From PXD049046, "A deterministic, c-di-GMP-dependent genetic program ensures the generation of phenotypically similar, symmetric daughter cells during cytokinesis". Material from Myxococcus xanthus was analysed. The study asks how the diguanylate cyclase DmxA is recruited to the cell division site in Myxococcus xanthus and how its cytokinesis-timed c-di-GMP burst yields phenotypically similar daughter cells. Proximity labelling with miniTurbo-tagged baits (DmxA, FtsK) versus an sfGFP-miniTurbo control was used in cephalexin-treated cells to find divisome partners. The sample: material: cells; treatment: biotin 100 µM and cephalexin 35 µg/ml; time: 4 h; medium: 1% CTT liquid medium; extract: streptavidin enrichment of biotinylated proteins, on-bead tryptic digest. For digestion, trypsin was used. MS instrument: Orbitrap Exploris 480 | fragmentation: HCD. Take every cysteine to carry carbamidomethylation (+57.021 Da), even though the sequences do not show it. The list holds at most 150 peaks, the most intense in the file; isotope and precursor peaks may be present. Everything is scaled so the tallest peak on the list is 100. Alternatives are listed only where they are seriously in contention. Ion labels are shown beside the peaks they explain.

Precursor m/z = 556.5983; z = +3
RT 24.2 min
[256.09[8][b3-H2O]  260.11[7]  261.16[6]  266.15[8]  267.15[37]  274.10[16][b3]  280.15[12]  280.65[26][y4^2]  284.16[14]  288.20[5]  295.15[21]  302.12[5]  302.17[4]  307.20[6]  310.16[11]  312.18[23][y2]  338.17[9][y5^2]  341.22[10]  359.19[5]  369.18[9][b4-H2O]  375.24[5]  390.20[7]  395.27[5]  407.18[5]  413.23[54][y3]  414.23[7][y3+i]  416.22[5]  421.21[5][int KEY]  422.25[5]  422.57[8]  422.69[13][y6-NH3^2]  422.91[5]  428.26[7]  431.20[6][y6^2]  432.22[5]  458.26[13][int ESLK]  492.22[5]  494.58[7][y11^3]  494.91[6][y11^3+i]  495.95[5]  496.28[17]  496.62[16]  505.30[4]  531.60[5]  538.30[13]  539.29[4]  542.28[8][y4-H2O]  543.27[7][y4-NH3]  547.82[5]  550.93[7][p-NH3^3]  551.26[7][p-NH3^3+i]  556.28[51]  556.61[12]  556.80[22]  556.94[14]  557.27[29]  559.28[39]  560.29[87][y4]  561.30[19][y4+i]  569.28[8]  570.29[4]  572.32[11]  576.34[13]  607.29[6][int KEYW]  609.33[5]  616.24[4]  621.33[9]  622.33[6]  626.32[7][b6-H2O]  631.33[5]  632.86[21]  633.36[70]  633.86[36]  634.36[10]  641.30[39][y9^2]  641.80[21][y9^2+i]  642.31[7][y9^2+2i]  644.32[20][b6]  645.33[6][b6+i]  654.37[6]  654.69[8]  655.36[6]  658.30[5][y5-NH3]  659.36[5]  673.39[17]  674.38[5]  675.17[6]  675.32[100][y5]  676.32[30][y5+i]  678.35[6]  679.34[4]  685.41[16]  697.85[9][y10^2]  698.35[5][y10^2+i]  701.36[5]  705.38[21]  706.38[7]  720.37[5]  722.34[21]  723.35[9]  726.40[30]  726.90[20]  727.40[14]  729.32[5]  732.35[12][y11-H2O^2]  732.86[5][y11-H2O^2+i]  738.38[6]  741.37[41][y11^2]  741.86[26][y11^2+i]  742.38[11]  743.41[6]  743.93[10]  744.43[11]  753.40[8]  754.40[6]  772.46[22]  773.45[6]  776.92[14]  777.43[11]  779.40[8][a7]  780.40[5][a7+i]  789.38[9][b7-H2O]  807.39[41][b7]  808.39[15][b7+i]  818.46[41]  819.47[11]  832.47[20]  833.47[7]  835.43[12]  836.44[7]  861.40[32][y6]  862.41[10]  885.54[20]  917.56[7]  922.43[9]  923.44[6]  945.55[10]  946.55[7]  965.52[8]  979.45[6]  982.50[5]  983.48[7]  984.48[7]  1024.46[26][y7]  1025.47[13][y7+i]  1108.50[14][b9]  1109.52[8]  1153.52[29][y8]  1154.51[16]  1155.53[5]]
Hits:
1) GESLKEYWDFTHR - 99%
Precursor mass error: -0.5 ppm | Backbone bonds with an ion: 10 of 12 | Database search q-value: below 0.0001 | Source protein: Adenosylhomocysteinase (ahcY, Q1CY84) | Location: 109-121 | Protein's organism: Myxococcus xanthus | Neutral mass: 1666.773 Da | Order not shown by the fragments: G1-E2, H12-R13